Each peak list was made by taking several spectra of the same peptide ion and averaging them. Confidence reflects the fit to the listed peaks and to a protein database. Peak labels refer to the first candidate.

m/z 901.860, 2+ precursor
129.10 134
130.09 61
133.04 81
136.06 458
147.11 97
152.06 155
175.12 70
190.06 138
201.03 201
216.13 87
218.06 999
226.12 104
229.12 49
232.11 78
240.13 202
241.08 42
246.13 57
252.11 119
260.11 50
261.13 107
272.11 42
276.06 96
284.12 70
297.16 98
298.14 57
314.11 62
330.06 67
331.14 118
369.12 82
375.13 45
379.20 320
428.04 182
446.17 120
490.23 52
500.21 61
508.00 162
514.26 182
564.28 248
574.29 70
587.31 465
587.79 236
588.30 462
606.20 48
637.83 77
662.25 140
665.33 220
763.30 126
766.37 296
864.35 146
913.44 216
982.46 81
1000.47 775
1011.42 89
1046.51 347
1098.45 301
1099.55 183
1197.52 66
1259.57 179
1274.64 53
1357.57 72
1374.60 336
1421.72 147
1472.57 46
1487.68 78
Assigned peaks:
m/z 147.11: y1
m/z 314.11: y2
m/z 662.25: y5
m/z 763.30: y6
m/z 864.35: y7
m/z 1011.42: y8
m/z 1098.45: y9
m/z 1197.52: y10
m/z 1472.57: y12
m/z 218.06: b2
m/z 331.14: b3
m/z 446.17: b4
m/z 606.20: b5
m/z 129.10: y1-H2O
m/z 130.09: y1-NH3
m/z 216.13: y2-H3PO4
m/z 379.20: y3-H3PO4
m/z 564.28: y5-H3PO4
m/z 665.33: y6-H3PO4
m/z 766.37: y7-H3PO4
m/z 913.44: y8-H3PO4
m/z 1000.47: y9-H3PO4
m/z 1259.57: y11-H3PO4
m/z 1374.60: y12-H3PO4
m/z 1487.68: y13-H3PO4
m/z 190.06: a2
m/z 229.12: int ID
m/z 232.11: int C[Carbamidomethyl]V-CO
m/z 260.11: int C[Carbamidomethyl]V
m/z 276.06: int DC[Carbamidomethyl]
m/z 375.13: int DC[Carbamidomethyl]V
m/z 133.04: immonium C(cam)
Top hit: GC[Carbamidomethyl]IDC[Carbamidomethyl]VSFTTGQYS[Phospho]K 99%
Mods: carbamidomethylation on C2, carbamidomethylation on C5 and phosphorylation on S14; Formula: C72H112N19O29PS2; Calculated mass: 1801.7052 Da; Intensity explained: 55%; Bond coverage: 11 of 14; Species: Escherichia coli

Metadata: The sample is from Escherichia coli. How were the ions fragmented? By HCD.